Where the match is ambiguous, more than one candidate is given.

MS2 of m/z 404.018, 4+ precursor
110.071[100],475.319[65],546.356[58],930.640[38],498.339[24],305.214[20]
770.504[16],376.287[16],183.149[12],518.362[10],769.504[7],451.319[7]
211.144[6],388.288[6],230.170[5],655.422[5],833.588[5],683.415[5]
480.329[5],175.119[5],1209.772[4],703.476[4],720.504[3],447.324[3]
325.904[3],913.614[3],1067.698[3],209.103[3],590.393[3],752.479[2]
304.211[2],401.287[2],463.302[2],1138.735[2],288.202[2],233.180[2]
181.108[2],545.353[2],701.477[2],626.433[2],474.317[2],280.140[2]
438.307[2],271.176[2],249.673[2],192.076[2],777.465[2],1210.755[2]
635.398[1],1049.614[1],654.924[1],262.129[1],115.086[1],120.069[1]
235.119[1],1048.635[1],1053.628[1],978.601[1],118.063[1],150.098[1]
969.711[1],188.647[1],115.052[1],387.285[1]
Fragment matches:
451.319 y1 +K[+304.2071]
304.211 y2(2+) +R
720.504 y3 +L
833.588 y4 +I
930.640 y5 +P
1067.698 y6 +H
1138.735 y7 +A
1209.772 y8 +A
475.319 b2 +[+304.2071]-VA
546.356 b3 +A
683.415 b4 +H
590.393 y2-NH3
703.476 y3-NH3
913.614 y5-NH3
376.287 a1
447.324 a2
518.362 a3
655.422 a4
181.108 int AH-CO
183.149 int PI-CO
209.103 int AH
211.144 int PI
235.119 int HP
280.140 int AAH
480.329 int PILR
110.071 immonium H
305.214 whole tag
Match: [+304.2071]-VAAHPILRK[+304.2071]
Reliability: almost certain
Modified residues: a TMTpro tag on the N-terminus and a TMTpro tag on K9 | Formula: C62[13C]14H131N17[15N]4O16 | Calculated mass: 1612.0434 Da | Share of listed intensity explained: 77% | Protein match: Sorting nexin-6 (Snx6, Q6P8X1) | Residues: 151-159 | Neutral mass: 1612.043 Da | Residues the ladder does not order: none

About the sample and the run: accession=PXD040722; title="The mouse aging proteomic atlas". Sampled organism(s): Mus musculus. Sample details: strain: C57BL/6J; genotype: wild type; mixed in run: ages 6, 15, 24 and 30 months. The proteins had been digested by trypsin. MS/MS acquired on Orbitrap Fusion Lumos.